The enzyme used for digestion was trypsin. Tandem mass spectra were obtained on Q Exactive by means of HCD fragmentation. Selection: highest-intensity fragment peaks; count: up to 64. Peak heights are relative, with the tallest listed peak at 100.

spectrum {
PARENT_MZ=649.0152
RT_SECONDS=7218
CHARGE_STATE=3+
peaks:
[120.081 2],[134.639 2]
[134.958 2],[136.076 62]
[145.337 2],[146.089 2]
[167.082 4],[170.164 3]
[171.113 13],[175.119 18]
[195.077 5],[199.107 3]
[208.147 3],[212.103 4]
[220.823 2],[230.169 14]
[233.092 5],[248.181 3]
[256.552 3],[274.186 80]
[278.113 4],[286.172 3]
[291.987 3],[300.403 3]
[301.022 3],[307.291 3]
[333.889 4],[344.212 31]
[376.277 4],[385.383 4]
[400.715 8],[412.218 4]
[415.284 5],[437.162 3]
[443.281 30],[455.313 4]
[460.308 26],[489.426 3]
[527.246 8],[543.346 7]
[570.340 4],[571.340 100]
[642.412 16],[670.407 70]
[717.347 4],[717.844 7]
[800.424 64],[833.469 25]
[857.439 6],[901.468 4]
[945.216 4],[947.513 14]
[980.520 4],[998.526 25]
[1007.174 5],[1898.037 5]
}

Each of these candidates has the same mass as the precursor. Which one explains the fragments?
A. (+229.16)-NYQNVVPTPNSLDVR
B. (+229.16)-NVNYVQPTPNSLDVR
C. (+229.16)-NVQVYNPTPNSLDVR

Candidate C, (+229.16)-NVQVYNPTPNSLDVR. b and y ions matched to peaks: 8 for A, 9 for B and 12 for C.

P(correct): 99%
Peak assignments: Y immonium at 136.076, PT-CO internal at 171.113, y1 at 175.119, PT internal at 199.107, NP internal at 212.103, whole tag at 230.169, y2 at 274.186, YN internal at 278.113, b1 at 344.212, y7^2 at 400.715, PNSL internal at 412.218, a2 at 415.284, b2 at 443.281, PNSLD internal at 527.246, a3 at 543.346, b3 at 571.340, a4 at 642.412, b4 at 670.407, y7 at 800.424, b5 at 833.469, y8 at 901.468, b6 at 947.513, y9-H2O at 980.520, y9 at 998.526